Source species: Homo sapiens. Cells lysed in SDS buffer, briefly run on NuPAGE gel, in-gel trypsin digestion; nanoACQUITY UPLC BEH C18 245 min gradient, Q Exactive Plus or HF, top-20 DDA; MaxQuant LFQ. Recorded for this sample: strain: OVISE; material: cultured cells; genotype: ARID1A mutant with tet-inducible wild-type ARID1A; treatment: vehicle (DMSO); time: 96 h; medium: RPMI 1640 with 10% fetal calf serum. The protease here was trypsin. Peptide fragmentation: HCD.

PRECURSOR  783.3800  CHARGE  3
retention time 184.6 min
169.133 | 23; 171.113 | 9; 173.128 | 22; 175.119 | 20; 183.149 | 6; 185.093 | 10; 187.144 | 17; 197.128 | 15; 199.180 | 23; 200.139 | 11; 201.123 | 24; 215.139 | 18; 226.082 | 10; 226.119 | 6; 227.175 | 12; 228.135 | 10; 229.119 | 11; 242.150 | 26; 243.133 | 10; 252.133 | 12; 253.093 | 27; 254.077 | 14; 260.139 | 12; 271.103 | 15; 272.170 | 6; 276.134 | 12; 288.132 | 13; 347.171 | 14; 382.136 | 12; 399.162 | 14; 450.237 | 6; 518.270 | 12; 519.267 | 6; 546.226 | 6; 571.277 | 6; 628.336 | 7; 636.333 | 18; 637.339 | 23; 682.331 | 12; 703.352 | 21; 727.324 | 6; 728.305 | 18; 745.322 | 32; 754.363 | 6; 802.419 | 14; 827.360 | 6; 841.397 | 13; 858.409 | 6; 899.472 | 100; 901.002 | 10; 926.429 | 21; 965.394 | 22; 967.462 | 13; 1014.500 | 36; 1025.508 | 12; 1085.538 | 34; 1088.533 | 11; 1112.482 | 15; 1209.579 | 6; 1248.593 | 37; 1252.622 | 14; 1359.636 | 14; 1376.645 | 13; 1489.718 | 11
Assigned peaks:
| m/z | ion |
|---|---|
| 200.139 | y2-H2O |
| 201.123 | y2-NH3 |
| 347.171 | internal FQA |
| 450.237 | y8^2+ |
| 518.270 | y4 |
| 519.267 | internal PVNAH |
| 682.331 | internal PVNAHY |
| 703.352 | y6 |
| 728.305 | b6-H2O |
| 802.419 | y7 |
| 841.397 | b7-H2O |
| 899.472 | y8 |
| 1014.500 | y9 |
| 1085.538 | y10 |
| 1248.593 | y11 |
| 1359.636 | y12-NH3 |
| 1376.645 | y12 |
| 1489.718 | y13 |
Ranked matches:
* [+43.0058]-NNQFQALLQYADPVNAHYAK 90%
Modifications: carbamylation on the N-terminus | Chemical formula: C105H154N30O32 | Calculated mass: 2347.1345 Da | Precursor mass error: -7.0 ppm | Intensity explained: 39% | Source protein: Polypyrimidine tract-binding protein 3 (PTBP3, O95758) | Order taken from the database: N1-L7, N15-A16, H17-K20